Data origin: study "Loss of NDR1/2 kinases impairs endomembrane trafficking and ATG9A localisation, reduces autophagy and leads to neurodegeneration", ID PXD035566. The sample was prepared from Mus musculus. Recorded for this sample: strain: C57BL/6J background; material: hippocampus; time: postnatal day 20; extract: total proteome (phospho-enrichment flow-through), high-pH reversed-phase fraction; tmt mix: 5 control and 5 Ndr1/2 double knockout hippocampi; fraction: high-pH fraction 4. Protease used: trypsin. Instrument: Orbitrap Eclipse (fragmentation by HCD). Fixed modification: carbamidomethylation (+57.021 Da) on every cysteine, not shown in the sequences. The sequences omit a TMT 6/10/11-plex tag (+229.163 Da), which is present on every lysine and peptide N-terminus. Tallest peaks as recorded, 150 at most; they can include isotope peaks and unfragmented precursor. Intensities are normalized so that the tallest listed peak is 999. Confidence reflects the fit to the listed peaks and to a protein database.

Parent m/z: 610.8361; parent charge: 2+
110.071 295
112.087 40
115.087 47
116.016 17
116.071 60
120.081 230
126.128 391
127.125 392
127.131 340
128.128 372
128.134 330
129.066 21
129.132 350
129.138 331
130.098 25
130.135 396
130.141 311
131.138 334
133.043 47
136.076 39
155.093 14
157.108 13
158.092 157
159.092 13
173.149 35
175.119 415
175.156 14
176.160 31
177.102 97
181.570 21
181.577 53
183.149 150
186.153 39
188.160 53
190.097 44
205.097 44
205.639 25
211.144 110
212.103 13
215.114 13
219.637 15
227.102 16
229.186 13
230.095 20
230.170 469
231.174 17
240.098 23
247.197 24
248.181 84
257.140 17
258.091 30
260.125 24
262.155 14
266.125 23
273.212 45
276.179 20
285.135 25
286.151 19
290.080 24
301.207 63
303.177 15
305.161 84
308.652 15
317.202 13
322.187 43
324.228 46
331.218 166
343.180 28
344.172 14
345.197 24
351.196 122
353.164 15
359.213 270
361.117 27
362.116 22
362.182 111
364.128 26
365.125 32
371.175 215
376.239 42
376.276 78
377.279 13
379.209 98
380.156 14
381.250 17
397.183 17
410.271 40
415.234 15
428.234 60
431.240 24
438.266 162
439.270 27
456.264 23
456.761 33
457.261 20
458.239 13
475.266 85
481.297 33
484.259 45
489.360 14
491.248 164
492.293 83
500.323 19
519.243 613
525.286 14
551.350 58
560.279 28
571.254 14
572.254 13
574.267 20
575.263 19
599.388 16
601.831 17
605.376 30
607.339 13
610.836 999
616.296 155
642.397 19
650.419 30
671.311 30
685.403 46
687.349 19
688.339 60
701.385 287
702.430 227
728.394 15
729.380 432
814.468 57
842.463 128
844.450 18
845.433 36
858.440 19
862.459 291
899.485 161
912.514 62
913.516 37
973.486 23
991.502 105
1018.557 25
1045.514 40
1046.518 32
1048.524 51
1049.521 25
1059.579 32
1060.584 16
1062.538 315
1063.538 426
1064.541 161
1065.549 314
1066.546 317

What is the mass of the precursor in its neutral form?
Neutral mass = 2 × (m/z − 1.00728) = 1219.658 Da.

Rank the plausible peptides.
ECPIIGFR
Estimated probability: 99%

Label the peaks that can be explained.
610.836 = prec++, 519.243 = b2, 230.170 = intact tag, 729.380 = b4, 175.119 = y1, 130.135 = reporter, 127.125 = reporter, 126.128 = reporter, 128.128 = reporter, 129.132 = reporter, 127.131 = reporter, 131.138 = reporter, 129.138 = reporter, 128.134 = reporter, 130.141 = reporter, 862.459 = y7, 701.385 = a4, 359.213 = b1, 120.081 = F immonium, 702.430 = y6, 371.175 = int(CPI), 331.218 = a1, 491.248 = a2, 899.485 = b6, 158.092 = y1-NH3, 616.296 = b3, 183.149 = int(PI-CO), 842.463 = b5, 362.182 = y3-NH3, 211.144 = int(PI), 379.209 = y3, 177.102 = int(GF-CO), 475.266 = y4-NH3, 305.161 = y2-NH3, 492.293 = y4, 814.468 = a5, 133.043 = C(cam) immonium, 685.403 = y6-NH3, 324.228 = int(PII), 484.259 = int(CPII), 205.097 = int(GF), 322.187 = y2, 112.087 = R-NH3 immonium, 845.433 = y7-NH3, 605.376 = y5, 258.091 = int(CP), 230.095 = int(CP-CO), 381.250 = int(PIIG), 601.831 = prec-H2O++, 231.174 = intact tag 13C, 157.108 = y1-H2O

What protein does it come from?
Dystrophin (Dmd, P11531), residues 3311 to 3318.

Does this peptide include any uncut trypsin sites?
Zero.

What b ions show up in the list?
b1, b2, b3, b4, b5 and b6.

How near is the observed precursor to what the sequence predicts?
From the calculated m/z, 610.8366, an error of -0.8 ppm follows.